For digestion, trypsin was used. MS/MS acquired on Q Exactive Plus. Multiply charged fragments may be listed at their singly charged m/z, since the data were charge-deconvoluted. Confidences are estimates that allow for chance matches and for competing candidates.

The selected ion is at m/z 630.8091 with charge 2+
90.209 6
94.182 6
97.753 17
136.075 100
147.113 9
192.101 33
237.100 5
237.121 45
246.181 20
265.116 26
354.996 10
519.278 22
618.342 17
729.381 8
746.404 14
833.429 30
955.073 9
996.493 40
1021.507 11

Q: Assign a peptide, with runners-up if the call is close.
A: YTYSQVTGDVK
Certainty: 0.99

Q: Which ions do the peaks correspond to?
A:
y1 +K: 147.113
y2 +V: 246.181
y5 +TGD: 519.278
y6 +V: 618.342
y7 +Q: 746.404
y8 +S: 833.429
y9 +Y: 996.493
b2 +YT: 265.116
y7-NH3: 729.381
a2: 237.121
imm. Y: 136.075

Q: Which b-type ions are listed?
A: b2.

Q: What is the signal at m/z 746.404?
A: At m/z 746.404: y7, corresponding to the last 7 residues (QVTGDVK), charge 1+.

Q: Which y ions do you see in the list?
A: y1, y2, y5, y6, y7, y8 and y9.